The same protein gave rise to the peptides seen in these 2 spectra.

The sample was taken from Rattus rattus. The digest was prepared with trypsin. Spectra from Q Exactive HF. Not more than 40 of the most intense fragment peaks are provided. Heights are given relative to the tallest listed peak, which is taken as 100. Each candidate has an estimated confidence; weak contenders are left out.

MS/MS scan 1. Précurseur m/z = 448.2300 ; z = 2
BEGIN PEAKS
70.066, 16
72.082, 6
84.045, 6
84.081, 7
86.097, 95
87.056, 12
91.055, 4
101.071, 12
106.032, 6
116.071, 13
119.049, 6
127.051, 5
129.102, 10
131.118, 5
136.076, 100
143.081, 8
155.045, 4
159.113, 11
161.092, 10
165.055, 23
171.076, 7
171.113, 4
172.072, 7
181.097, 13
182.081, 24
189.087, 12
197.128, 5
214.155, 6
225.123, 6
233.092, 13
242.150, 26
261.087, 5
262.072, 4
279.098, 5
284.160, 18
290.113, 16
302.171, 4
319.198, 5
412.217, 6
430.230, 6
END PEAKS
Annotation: {"y1 +Y": 182.081, "b2 +ST": 189.087, "b3 +I": 302.171, "b4 +Q": 430.230, "y2-NH3": 279.098, "b2-H2O": 171.076, "b3-H2O": 284.160, "b4-H2O": 412.217, "a2": 161.092, "int(LG)": 171.113, "int(GN)": 172.072, "int(IQ-CO)": 214.155, "int(IQ)": 242.150, "Imm-Q-NH3": 84.045, "Imm-L/I": 86.097, "Imm-N": 87.056, "Imm-Q": 101.071, "Imm-Y": 136.076}
Candidates, best first: {"STIQLGNY": "95%"}

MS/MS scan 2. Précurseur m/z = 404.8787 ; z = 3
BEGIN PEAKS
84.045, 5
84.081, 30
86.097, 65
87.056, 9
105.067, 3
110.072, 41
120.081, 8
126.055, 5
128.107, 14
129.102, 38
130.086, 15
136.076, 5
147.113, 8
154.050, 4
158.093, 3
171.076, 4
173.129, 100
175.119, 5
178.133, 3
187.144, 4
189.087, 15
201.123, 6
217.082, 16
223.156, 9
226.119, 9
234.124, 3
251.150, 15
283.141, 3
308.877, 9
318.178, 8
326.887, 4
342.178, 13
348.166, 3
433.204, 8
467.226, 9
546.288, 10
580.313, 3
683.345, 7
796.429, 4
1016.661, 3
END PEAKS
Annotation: {"y1 +K": 147.113, "y3 +GN": 318.178, "y4 +D": 433.204, "y5 +L": 546.288, "y6 +H": 683.345, "y6++": 342.178, "y7 +L": 796.429, "b2 +SI": 201.123, "y1-H2O": 129.102, "y1-NH3": 130.086, "a2": 173.129, "int(SE-CO)": 189.087, "int(SE)": 217.082, "int(LH-CO)": 223.156, "int(LH)": 251.150, "int(SELH)": 467.226, "Imm-E-H2O": 84.045, "Imm-K-NH3": 84.081, "Imm-L/I": 86.097, "Imm-N": 87.056, "Imm-H": 110.072}
Candidates, best first: {"SISELHLDGNK": "99%"}

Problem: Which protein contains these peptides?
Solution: Decorin (Dcn, Q01129, Rattus norvegicus).

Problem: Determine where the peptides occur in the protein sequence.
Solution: SISELHLDGNK (217-227), STIQLGNY (346-353).

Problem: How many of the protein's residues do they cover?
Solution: covered=19; length=354 residues; coverage=5%